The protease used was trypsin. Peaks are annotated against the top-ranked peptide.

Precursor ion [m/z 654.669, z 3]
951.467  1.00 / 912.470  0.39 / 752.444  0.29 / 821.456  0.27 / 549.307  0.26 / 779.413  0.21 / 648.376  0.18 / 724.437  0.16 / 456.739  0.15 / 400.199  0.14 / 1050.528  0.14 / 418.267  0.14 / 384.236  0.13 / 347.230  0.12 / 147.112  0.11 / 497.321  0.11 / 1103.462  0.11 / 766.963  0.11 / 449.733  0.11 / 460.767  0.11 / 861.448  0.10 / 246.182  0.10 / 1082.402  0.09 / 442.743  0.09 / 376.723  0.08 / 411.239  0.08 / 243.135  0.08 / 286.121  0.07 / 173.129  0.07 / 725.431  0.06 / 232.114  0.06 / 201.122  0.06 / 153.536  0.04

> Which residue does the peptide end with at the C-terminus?
It is lysine (K).

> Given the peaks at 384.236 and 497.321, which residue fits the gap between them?
The residue mass of leucine or isoleucine (L/I) is 113.084, which matches the gap of 113.085.

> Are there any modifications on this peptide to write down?
Yes, this peptide carries carbamidomethylation on C8.

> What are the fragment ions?
* 147.112 = y1 +K
* 246.182 = y2 +V
* 347.230 = y3 +T
* 418.267 = y4 +A
* 549.307 = y5 +M
* 648.376 = y6 +V
* 779.413 = y7 +M
* 951.467 = y9 +GD
* 1050.528 = y10 +V
* 384.236 = b3 +LNR
* 497.321 = b4 +L
* 752.444 = b7 +PSA
* 376.723 = b7++
* 912.470 = b8 +C(+57.02)
* 456.739 = b8++
* 201.122 = y4-NH3++

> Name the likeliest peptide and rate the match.
LNRLPSAC(+57.02)VGDMVMATVK
Confidence: 0.99

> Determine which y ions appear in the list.
y1, y2, y3, y4, y5, y6, y7, y9 and y10.

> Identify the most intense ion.
You are looking at y9 at m/z 951.467, which corresponds to the last 9 residues (GDMVMATVK), charge 1+.